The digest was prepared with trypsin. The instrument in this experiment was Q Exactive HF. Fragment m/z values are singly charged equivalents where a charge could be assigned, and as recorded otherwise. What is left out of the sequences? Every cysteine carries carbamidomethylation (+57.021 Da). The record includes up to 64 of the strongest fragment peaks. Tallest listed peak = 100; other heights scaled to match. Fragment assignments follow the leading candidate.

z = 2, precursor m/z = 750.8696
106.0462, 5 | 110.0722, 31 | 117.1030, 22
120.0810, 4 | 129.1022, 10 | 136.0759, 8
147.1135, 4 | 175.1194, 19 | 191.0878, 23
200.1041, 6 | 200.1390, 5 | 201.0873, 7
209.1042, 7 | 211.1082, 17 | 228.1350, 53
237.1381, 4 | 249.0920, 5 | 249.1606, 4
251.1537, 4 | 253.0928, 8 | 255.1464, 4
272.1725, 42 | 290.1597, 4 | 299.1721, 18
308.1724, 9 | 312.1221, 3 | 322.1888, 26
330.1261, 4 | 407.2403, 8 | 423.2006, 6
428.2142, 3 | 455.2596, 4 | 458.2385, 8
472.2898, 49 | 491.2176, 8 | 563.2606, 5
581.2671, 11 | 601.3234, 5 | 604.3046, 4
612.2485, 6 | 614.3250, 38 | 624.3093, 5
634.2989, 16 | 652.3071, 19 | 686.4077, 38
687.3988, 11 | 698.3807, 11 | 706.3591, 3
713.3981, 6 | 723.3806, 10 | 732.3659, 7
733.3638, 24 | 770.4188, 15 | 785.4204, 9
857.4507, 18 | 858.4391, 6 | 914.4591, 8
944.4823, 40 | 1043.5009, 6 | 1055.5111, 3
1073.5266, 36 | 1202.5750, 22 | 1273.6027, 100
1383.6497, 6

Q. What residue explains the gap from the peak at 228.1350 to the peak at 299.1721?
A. The step is 71.0371; alanine (A) has residue mass 71.0371 and matches it.

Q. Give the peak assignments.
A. y1 +R (175.1194), y2 +P (272.1725), y4 +GE (458.2385), y6 +GV (614.3250), y7 +V (713.3981), y8 +G (770.4188), y9 +S (857.4507), y10 +S (944.4823), y11 +E (1073.5266), y12 +E (1202.5750), y13 +A (1273.6027), b2 +VQ (228.1350), b3 +A (299.1721), b4 +E (428.2142), b11 (1043.5009), y2-NH3 (255.1464), y11-H2O (1055.5111), y14-H2O (1383.6497), b2-NH3 (211.1082), a2 (200.1390), int QA (200.1041), int AE (201.0873)

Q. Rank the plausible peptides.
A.
1) VQAEESSGVGVGEPR [0.99]

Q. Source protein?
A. TFIIB-type domain-containing protein (SRIMR7_40210, A0ABY3ZG91), residues 14 to 28.

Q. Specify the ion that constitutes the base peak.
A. The signal at m/z 1273.6027 corresponds to y13, namely the last 13 residues (AEESSGVGVGEPR), charge 1+.

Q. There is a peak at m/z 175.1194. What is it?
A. m/z 175.1194 corresponds to y1, i.e. the last residue (R), charge 1+.

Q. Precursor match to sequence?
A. Using the theoretical m/z of 750.8681, one obtains an error of +2.0 ppm.